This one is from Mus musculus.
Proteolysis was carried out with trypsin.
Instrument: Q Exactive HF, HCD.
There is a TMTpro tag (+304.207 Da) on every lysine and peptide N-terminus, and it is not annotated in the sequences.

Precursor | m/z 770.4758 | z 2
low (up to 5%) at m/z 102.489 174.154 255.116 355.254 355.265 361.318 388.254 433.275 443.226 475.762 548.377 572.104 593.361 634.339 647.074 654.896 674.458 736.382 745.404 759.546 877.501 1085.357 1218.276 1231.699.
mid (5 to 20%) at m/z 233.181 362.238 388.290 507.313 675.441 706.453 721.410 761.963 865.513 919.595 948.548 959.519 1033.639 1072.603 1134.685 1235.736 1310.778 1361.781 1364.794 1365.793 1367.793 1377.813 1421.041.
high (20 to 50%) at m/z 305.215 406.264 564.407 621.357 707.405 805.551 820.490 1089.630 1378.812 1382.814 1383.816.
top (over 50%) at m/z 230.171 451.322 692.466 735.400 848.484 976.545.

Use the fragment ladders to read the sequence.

Precursor: m/z 770.4758; charge: 2+; neutral mass: 1538.937 Da.

We read the y series from the C-terminus, starting from water plus a proton (19.018):
y1 451.322: +432.304 = K(+304.21)
y2 564.407: +113.085 = L/I
y3 692.466: +128.059 = Q
y4 805.551: +113.085 = L/I
y5 919.595: +114.044 = N
y6 1033.639: +114.044 = N
y7 1134.685: +101.046 = T
Subtract the last y ion from the whole peptide (MH+): 405.26 = T with the terminal +304.21

b ladder, starting at 1.007 for a proton, read from the N-terminus:
b1 406.264: +405.257 = T with the terminal +304.21
b2 507.313: +101.049 = T
b3 621.357: +114.044 = N
b4 735.400: +114.043 = N
b5 848.484: +113.084 = L/I
b6 976.545: +128.061 = Q
b7 1089.630: +113.085 = L/I
Last b ion to whole peptide (MH+, less water): 432.30 = K(+304.21)

The match is the peptide TTNNIQLK. Its calculated mass is 1538.928 Da. The masses do not tell L from I, so that choice is not read from the ladders.

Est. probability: 99%
Peak annotations: 305.215 whole tag; 406.264 b1; 443.226 int TNNI; 451.322 y1; 507.313 b2; 564.407 y2; 593.361 a3; 621.357 b3; 674.458 y3-18; 675.441 y3-17; 692.466 y3; 707.405 a4; 735.400 b4; 761.963 parent-17^2; 805.551 y4; 820.490 a5; 848.484 b5; 919.595 y5; 948.548 a6; 959.519 b6-17; 976.545 b6; 1033.639 y6; 1072.603 b7-17; 1089.630 b7; 1134.685 y7